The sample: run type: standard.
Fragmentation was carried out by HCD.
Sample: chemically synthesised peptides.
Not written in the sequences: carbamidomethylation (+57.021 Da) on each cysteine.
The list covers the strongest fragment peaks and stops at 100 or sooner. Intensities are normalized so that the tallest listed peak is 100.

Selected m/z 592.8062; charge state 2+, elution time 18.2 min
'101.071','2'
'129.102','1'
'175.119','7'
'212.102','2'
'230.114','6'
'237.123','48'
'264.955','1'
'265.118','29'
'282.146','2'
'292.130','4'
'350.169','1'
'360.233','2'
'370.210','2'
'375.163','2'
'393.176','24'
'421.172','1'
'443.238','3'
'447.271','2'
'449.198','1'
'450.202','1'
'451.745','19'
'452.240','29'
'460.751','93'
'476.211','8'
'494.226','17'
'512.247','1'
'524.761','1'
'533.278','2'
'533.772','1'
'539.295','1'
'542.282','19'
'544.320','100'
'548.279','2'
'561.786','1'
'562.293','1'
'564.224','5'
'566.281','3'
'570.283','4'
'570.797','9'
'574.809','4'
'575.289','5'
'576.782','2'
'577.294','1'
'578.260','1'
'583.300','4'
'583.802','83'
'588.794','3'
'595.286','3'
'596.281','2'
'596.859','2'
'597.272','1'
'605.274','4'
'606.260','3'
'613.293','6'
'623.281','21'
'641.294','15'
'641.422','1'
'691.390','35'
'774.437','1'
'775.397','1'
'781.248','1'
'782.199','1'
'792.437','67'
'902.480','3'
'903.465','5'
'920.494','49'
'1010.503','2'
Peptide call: TYQTFPSGKR
Confidence: 99%
Formula: C53H81N15O16
Monoisotopic mass: 1183.5986 Da
Precursor error: -0.6 ppm
Explained intensity: 89%
Bonds covered: 8 of 9
Precursor neutral mass: 1183.598 Da
Stretches of unproven order: G8-K9
Peak annotations: {"101.071": "imm Q", "175.119": "y_1", "212.102": "int QT-H2O", "230.114": "int QT", "237.123": "a_2", "265.118": "b_2", "292.130": "int YQ", "360.233": "y_3", "370.210": "int PSGK", "375.163": "b_3-H2O", "393.176": "b_3", "447.271": "y_4", "451.745": "y_8-H2O(2+)", "452.240": "y_8-NH3(2+)", "460.751": "y_8(2+)", "476.211": "b_4-H2O", "494.226": "b_4", "533.278": "y_9-H2O(2+)", "533.772": "y_9-NH3(2+)", "542.282": "y_9(2+)", "544.320": "y_5", "583.802": "parent-H2O(2+)", "623.281": "b_5-H2O", "641.294": "b_5", "691.390": "y_6", "792.437": "y_7", "902.480": "y_8-H2O", "903.465": "y_8-NH3", "920.494": "y_8", "1010.503": "b_9"}